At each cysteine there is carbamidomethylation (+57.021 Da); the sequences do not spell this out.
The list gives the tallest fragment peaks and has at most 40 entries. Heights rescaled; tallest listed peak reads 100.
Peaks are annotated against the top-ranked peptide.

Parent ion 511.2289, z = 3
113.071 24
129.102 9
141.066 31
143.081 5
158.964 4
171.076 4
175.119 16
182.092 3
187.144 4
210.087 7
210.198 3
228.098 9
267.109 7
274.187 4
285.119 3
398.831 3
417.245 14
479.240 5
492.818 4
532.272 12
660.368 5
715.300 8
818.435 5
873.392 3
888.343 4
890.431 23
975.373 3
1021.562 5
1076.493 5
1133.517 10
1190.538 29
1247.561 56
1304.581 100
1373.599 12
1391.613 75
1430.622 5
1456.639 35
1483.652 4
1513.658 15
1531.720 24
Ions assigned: 175.119 y1; 417.245 y3; 532.272 y4; 890.431 y7; 1076.493 y9; 1133.517 y10; 1190.538 y11; 1247.561 y12; 1304.581 y13; 1391.613 y14; 141.066 b2; 228.098 b3; 285.119 b4; 1373.599 y14-18; 1430.622 y15-18; 210.087 b3-18; 267.109 b4-18; 113.071 a2
What it could be:
1) (+26.02)-GGSGGGGGESRDDIER: 90%
Monoisotopic mass: 1530.6659 Da | Intensity explained: 73% | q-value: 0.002 | Organism: Nitrososphaera viennensis | Residues whose order the peaks leave open: G1-G2, G8-E9, S10-D12, I14-E15

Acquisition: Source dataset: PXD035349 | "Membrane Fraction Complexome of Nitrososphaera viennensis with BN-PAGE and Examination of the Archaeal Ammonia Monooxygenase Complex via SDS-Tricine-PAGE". Sample species: Nitrososphaera viennensis EN76. Protein digestion was performed with trypsin. The spectra were recorded on Q Exactive HF. Where isotope peaks gave a fragment's charge, it was converted to its singly charged m/z.